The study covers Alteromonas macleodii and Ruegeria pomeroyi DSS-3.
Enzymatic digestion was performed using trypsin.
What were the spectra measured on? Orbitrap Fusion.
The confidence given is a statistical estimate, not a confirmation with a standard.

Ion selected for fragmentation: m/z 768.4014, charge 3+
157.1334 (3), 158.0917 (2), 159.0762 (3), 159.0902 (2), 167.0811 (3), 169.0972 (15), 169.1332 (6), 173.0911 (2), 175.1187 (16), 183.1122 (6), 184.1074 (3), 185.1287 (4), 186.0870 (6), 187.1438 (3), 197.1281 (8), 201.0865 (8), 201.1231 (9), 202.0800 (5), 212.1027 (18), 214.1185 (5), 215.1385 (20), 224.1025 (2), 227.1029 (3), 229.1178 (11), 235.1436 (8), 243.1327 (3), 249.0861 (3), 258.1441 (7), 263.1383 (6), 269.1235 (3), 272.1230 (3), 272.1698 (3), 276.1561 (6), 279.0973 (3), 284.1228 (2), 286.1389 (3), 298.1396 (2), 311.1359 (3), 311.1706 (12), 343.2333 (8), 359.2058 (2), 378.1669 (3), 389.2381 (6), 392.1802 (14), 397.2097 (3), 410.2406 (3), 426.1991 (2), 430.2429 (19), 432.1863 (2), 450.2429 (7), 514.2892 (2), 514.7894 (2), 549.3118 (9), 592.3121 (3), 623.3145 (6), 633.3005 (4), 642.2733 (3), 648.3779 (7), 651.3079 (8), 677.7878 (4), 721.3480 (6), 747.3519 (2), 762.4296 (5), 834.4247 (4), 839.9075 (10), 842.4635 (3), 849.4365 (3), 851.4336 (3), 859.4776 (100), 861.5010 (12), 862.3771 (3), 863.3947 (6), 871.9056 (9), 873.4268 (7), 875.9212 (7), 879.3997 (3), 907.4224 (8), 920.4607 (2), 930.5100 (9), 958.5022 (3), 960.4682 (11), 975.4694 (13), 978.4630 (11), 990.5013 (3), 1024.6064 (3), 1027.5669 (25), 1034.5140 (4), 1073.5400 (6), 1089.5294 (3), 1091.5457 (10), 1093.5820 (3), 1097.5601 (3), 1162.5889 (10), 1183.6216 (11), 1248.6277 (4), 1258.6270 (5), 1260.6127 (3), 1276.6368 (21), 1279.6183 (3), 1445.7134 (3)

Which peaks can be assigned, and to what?
mz,ion
157.1334,internal-IA-28
158.0917,y1-17
169.0972,internal-PA
173.0911,internal-AE-28
175.1187,y1
184.1074,internal-NP-28
185.1287,internal-IA
186.0870,internal-AN
201.0865,internal-AE
212.1027,internal-NP
214.1185,internal-NV
215.1385,a2
243.1327,b2
272.1230,internal-AEA
311.1706,internal-PNV
410.2406,internal-PNVV
430.2429,y7^2
450.2429,y3
514.2892,y9^2
514.7894,y9^2 M+1
549.3118,y4
623.3145,a6
633.3005,b6-18
648.3779,y5
651.3079,b6
762.4296,y6
842.4635,y7-17
859.4776,y7
879.3997,b8
930.5100,y8
960.4682,b9-18
978.4630,b9
1027.5669,y9
1073.5400,b10-18
1091.5457,b10
1162.5889,b11
1258.6270,b12-18
1276.6368,b12

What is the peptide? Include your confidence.
EIAEAHPMVLANPAPNVVFQR
Assignment confidence: firm, 99%
Runners-up: none close

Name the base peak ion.
The ion at m/z 859.4776 is y7, corresponding to the last 7 residues (PNVVFQR), charge 1+.